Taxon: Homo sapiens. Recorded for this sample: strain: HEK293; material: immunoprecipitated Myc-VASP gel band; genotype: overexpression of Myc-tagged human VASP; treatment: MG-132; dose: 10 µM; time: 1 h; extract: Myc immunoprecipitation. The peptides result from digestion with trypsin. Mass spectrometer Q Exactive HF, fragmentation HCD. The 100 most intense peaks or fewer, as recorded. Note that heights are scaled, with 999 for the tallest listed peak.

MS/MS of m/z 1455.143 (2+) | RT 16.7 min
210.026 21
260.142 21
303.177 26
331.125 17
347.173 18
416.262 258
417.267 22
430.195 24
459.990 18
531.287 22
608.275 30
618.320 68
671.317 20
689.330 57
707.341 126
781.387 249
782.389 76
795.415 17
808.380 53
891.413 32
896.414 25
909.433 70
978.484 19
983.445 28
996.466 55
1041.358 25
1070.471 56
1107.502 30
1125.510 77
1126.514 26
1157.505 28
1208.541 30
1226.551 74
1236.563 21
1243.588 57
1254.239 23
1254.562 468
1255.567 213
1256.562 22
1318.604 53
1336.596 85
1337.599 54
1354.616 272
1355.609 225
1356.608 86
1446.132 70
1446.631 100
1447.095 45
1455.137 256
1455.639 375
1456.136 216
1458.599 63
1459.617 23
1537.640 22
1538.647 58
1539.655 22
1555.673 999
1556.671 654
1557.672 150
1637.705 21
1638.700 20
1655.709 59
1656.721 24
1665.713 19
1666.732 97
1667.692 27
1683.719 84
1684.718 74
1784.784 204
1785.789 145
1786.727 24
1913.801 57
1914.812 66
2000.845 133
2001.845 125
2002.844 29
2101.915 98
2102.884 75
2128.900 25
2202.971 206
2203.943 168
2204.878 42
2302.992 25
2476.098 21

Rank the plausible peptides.
MKSSSSVTTSETQPCTPSSSDYSDLQR
Confidence in the match: confident, 99%

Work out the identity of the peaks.
260.142	b2
303.177	y2
347.173	b3
416.262	y3
417.267	y3 M+1
531.287	y4
608.275	b6
618.320	y5
689.330	b7-H2O
707.341	b7
781.387	y6
782.389	y6 M+1
808.380	b8
891.413	b9-H2O
896.414	y7
909.433	b9
983.445	y8
996.466	b10
1070.471	y9
1107.502	b11-H2O
1125.510	b11
1126.514	b11 M+1
1157.505	y10
1208.541	b12-H2O
1226.551	b12
1236.563	y11-H2O
1254.562	y11
1255.567	y11 M+1
1256.562	y11 M+2
1336.596	b13-H2O
1337.599	b13-H2O M+1
1354.616	b13
1355.609	b13 M+1
1356.608	b13 M+2
1446.132	prec-H2O++
1446.631	prec-H2O++ M+1
1455.137	prec++
1455.639	prec++ M+1
1456.136	prec++ M+2
1458.599	y13
1537.640	b15-NH3
1538.647	y14-NH3
1539.655	y14-NH3 M+1
1555.673	y14
1556.671	y14 M+1
1557.672	y14 M+2
1637.705	b16-H2O
1638.700	b16-H2O M+1
1655.709	b16
1656.721	b16 M+1
1665.713	y15-H2O
1683.719	y15
1684.718	y15 M+1
1784.784	y16
1785.789	y16 M+1
1913.801	y17
1914.812	y17 M+1
2000.845	y18
2001.845	y18 M+1
2002.844	y18 M+2
2101.915	y19
2128.900	b21
2202.971	y20
2476.098	y23